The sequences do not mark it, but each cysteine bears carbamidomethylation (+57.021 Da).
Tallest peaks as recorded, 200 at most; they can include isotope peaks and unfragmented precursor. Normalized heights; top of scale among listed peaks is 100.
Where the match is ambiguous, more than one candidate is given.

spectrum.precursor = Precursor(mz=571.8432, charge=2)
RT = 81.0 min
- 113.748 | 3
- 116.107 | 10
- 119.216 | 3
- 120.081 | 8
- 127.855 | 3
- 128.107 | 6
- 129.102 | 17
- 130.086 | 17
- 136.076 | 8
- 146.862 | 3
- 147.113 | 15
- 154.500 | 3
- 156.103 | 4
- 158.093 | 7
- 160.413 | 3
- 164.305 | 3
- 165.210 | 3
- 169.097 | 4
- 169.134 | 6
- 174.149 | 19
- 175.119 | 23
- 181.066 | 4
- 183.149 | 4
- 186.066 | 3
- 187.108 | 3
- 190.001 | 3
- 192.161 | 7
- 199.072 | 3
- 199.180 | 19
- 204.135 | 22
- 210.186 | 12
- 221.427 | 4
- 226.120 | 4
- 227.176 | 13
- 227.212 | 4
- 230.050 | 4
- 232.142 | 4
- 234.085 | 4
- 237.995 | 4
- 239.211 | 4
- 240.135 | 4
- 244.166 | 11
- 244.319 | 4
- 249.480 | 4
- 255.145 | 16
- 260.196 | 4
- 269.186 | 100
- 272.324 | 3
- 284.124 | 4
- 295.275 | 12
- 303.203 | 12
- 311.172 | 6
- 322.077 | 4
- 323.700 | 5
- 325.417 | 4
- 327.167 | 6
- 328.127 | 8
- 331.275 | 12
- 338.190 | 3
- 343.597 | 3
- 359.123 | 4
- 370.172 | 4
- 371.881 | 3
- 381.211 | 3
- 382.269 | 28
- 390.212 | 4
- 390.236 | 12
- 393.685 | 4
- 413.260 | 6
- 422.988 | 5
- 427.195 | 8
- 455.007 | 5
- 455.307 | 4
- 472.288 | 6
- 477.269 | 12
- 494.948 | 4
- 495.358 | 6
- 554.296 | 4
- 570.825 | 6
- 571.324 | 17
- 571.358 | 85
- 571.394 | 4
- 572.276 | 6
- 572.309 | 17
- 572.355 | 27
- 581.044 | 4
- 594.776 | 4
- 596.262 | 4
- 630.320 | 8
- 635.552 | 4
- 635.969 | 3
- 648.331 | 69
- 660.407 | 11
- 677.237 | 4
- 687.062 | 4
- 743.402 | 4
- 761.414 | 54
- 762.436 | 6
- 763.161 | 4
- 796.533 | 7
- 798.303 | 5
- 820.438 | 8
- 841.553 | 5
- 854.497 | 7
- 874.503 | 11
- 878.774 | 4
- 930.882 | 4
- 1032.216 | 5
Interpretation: [Acetyl]-ILIIGNSSVGK - very low / [Acetyl]-LLIIGNSSVGK - very low / [Acetyl]-LLLIGNSSVGK - very low
Mass alone cannot separate the I and L versions.
Measured neutral mass: 1141.672 Da
Fragment annotation, taking the likeliest candidate: a1 = 128.107, y1-H2O = 129.102, y1-NH3 = 130.086, y1 = 147.113, b1 = 156.103, y2-NH3 = 187.108, int. LI-CO = 199.180, y2 = 204.135, int. LI = 227.176, b2 = 269.186, y3 = 303.203, y8(2+) = 381.211, b3 = 382.269, y4 = 390.236, y5 = 477.269, b4 = 495.358, y7-H2O = 630.320, y7 = 648.331, y8-H2O = 743.402, y8 = 761.414, y9 = 874.503

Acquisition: Source organism: Homo sapiens. Conditions of this sample: clinical group: histologically normal; time: adult; material: pancreas; extract: basic reversed-phase peptide fractionation; method: basic reversed-phase fractionation, LTQ Orbitrap Elite; fraction: 08. Enzymatic digestion was performed using trypsin. Fragmentation was done with HCD.